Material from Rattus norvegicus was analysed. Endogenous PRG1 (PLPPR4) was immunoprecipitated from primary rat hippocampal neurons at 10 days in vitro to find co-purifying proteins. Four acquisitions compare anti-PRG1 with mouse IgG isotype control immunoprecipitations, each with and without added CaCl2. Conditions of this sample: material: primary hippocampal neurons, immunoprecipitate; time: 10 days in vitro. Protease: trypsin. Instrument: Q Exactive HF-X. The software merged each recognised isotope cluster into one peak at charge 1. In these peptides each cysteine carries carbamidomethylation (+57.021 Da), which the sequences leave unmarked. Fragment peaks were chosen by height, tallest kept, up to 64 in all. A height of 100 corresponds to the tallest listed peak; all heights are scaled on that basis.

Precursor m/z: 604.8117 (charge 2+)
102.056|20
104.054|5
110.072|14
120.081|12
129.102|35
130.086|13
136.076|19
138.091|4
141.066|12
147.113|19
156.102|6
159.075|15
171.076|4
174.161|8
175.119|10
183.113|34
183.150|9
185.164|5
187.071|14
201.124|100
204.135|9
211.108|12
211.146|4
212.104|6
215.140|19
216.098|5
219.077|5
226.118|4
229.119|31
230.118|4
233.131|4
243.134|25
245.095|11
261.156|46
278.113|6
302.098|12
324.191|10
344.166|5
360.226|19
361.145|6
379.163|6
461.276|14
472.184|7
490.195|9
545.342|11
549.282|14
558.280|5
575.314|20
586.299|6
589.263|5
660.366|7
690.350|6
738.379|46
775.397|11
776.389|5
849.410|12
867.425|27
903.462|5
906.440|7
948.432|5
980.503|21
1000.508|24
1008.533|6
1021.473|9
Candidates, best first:
1. EVLEYNTVGGK, probability 99%
Modified residues: none
Monoisotopic mass: 1207.6085 Da
Cleavages seen: 9 of 10
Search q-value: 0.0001
Neutral mass: 1207.609 Da
Order not shown by the fragments: E1-V2
Marked peaks:
  102.06 a1
  129.10 y1-H2O
  130.09 y1-NH3
  136.08 Y immonium
  147.11 y1
  201.12 a2
  204.14 y2
  211.11 b2-H2O
  215.14 internal LE-CO
  216.10 internal NT
  229.12 b2
  243.13 internal LE
  261.16 y3
  278.11 internal YN
  324.19 b3-H2O
  360.23 y4
  379.16 internal YNT
  461.28 y5
  558.28 y6-NH3
  575.31 y6
  738.38 y7
  849.41 b7
  867.43 y8
  980.50 y9